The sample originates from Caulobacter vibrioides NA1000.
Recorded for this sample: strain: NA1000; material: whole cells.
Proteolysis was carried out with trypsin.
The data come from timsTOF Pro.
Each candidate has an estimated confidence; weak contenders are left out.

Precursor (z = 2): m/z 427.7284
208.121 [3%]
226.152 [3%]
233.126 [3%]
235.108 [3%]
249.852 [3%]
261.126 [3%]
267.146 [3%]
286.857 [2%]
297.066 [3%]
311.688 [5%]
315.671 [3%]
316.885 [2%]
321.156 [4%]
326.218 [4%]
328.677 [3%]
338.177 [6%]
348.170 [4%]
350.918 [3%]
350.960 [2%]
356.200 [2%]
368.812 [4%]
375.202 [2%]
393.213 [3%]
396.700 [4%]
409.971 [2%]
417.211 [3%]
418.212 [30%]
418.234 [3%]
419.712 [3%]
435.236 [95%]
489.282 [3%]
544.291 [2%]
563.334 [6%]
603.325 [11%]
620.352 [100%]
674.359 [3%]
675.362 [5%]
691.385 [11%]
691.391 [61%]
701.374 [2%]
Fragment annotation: 435.236 -> y3, 563.334 -> y4, 620.352 -> y5, 691.391 -> y6, 235.108 -> b2, 321.156 -> y2-17, 418.212 -> y3-17, 603.325 -> y5-17, 674.359 -> y6-17, 261.126 -> internal-PY
Proposed peptides:
  YAGKPYR [0.99]
Mods: none; Elemental formula: C40H59N11O10; Theoretical neutral mass: 853.4446 Da; Share of listed intensity explained: 75%; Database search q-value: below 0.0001; Protein match: Dioxygenase (CCNA_00815, A0A0H3C6L9); Precursor neutral mass: 853.442 Da; Order taken from the database: P5-R7